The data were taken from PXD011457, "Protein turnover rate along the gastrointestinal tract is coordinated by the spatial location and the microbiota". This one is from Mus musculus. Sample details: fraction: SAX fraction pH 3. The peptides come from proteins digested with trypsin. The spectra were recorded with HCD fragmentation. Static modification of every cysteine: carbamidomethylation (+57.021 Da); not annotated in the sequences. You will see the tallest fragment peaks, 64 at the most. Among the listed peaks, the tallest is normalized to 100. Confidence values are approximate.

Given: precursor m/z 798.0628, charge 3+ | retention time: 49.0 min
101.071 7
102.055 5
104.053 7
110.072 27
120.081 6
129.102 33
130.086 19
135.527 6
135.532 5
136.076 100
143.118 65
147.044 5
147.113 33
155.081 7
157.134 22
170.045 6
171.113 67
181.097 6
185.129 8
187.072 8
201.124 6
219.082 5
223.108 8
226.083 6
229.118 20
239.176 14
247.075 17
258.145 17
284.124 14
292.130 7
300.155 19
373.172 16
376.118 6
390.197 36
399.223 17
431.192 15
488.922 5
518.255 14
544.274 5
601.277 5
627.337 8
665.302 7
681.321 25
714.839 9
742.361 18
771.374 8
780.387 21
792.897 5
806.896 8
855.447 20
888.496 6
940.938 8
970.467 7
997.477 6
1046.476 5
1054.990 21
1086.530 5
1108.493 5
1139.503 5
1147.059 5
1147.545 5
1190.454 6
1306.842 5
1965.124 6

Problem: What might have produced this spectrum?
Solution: VAIDLGYRHIDCAQVYQNEK
Chance of being right: 0.99
Close rivals: none found

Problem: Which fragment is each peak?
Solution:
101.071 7 imm(Q)
102.055 5 imm(E)
104.053 7 unknown
110.072 27 imm(H)
120.081 6 unknown
129.102 33 y1-18
130.086 19 y1-17
135.527 6 unknown
135.532 5 unknown
136.076 100 imm(Y)
143.118 65 a2
147.044 5 unknown
147.113 33 y1
155.081 7 unknown
157.134 22 int AI-28
170.045 6 unknown
171.113 67 b2
181.097 6 unknown
185.129 8 int AI
187.072 8 unknown
201.124 6 int ID-28
219.082 5 unknown
223.108 8 unknown
226.083 6 unknown
229.118 20 int ID
239.176 14 unknown
247.075 17 unknown
258.145 17 y2-18
284.124 14 unknown
292.130 7 int YQ
300.155 19 int AID
373.172 16 y3-17
376.118 6 unknown
390.197 36 y3
399.223 17 b4
431.192 15 unknown
488.922 5 unknown
518.255 14 y4
544.274 5 unknown
601.277 5 unknown
627.337 8 b11(2+)
665.302 7 unknown
681.321 25 y5
714.839 9 unknown
742.361 18 unknown
771.374 8 unknown
780.387 21 y6
792.897 5 unknown
806.896 8 b14(2+)
855.447 20 unknown
888.496 6 b8
940.938 8 y15(2+)
970.467 7 unknown
997.477 6 y16(2+)
1046.476 5 y17-17(2+)
1054.990 21 y17(2+)
1086.530 5 unknown
1108.493 5 unknown
1139.503 5 y9
1147.059 5 y19(2+)
1147.545 5 unknown
1190.454 6 unknown
1306.842 5 unknown
1965.124 6 unknown

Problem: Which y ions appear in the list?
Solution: y1, y3, y4, y5, y6, y9, y15, y16, y17 and y19.

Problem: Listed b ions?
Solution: b2, b4, b8, b11 and b14.

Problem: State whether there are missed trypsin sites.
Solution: Uncut after R8; total 1.